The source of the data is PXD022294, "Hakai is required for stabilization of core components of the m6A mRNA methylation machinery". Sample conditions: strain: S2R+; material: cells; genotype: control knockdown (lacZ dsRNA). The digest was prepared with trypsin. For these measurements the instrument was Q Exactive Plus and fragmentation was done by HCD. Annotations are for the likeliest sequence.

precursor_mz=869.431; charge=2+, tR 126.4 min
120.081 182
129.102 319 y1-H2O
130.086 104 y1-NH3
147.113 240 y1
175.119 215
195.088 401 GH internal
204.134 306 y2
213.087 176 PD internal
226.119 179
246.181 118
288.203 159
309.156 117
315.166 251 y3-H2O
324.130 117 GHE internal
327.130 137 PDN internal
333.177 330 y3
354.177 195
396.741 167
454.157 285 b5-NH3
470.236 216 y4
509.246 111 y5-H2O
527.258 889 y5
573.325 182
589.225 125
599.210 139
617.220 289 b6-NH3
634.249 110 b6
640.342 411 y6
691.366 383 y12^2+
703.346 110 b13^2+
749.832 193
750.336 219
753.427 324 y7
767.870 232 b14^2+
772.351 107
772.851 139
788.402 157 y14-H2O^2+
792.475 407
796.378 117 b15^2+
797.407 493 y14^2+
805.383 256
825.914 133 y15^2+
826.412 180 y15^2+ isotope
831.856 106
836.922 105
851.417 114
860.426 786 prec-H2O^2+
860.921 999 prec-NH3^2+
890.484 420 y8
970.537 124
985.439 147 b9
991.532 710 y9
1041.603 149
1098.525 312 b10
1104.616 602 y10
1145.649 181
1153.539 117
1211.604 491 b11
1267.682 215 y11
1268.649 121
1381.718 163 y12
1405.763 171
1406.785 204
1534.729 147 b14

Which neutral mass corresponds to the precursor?
In daltons, 1736.847, from (m/z − 1.00728) × 2.

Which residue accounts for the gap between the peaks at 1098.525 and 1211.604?
gap=113.079; residue=leucine or isoleucine (L/I); residue mass=113.084

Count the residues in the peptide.
16 amino acid residues.

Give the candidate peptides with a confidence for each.
SGPDNYLTHLIGHEGK, 99%